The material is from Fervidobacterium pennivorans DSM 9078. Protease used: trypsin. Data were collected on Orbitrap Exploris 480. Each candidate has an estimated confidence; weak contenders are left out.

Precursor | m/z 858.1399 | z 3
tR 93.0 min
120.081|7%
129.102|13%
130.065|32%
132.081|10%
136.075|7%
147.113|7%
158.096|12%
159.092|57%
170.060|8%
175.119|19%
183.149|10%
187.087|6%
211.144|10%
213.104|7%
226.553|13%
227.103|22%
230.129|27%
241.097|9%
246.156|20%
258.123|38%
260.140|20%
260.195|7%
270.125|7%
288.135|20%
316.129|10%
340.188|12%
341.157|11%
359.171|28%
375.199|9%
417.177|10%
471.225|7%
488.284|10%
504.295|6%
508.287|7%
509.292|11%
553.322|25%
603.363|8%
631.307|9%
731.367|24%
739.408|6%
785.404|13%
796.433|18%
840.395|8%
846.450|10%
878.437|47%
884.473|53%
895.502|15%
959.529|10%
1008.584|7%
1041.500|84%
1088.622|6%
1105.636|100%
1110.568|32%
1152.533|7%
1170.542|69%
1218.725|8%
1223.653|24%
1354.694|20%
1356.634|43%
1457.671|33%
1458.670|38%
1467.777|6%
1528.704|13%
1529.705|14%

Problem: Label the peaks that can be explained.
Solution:
- y10, 1105.636
- b8, 884.473
- b10, 1110.568
- y10++, 553.322
- b11, 1223.653
- b12, 1354.694
- y7, 796.433
- y8, 895.502
- b7, 785.404
- y1-H2O, 129.102
- PEI internal, 340.188
- PLVGHV internal, 603.363
- y11, 1218.725
- y1, 147.113
- y2, 260.195
- y9, 1008.584
- PEIM internal, 471.225
- PLVGH internal, 504.295
- b13, 1467.777
- y6, 739.408

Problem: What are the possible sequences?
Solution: KEEGIEVVPEIMIPLVGHVNELK (almost certain, 99%)
Probable co-eluting peptide: WATWEYFNELEAR/2 at m/z 857.90, with y1 175.119, y2 246.156, b2 258.123, b3 359.171, y3 375.199, y4 488.284, y6 731.367, y7 878.437, y8 1041.500, y9 1170.542, y11 1457.671, y12 1528.704